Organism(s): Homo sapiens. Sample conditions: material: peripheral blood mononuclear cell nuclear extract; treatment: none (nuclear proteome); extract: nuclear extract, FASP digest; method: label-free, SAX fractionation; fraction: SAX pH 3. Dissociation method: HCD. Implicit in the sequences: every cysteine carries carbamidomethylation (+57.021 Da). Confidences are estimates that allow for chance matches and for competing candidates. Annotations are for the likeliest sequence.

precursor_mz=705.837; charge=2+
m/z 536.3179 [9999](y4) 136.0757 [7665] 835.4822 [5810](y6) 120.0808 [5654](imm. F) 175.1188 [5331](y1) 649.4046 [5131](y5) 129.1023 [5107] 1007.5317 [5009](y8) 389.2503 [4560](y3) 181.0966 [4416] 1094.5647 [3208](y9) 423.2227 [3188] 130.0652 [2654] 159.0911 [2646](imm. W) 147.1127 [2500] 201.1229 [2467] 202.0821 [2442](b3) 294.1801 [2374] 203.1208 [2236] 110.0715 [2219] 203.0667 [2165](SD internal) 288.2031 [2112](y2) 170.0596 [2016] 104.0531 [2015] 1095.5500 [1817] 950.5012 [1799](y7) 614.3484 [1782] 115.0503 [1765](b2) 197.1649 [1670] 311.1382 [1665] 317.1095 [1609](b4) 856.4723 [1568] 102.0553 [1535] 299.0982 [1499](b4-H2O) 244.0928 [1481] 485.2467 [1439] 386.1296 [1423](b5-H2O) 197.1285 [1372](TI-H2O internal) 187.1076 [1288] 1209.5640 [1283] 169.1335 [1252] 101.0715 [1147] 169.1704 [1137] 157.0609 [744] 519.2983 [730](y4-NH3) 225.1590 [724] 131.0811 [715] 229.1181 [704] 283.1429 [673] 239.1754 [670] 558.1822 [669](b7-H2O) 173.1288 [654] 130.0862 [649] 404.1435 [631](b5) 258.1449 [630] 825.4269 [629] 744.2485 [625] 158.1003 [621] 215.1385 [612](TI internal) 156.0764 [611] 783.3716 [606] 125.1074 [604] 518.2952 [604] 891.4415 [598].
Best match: GGSDSGDWIFTIR
Posterior probability: 99%
Formula: C62H91N17O21
Calculated monoisotopic mass: 1409.6575 Da
Cleavages seen: 11 of 12
Organism: Homo sapiens
Stretches of unproven order: none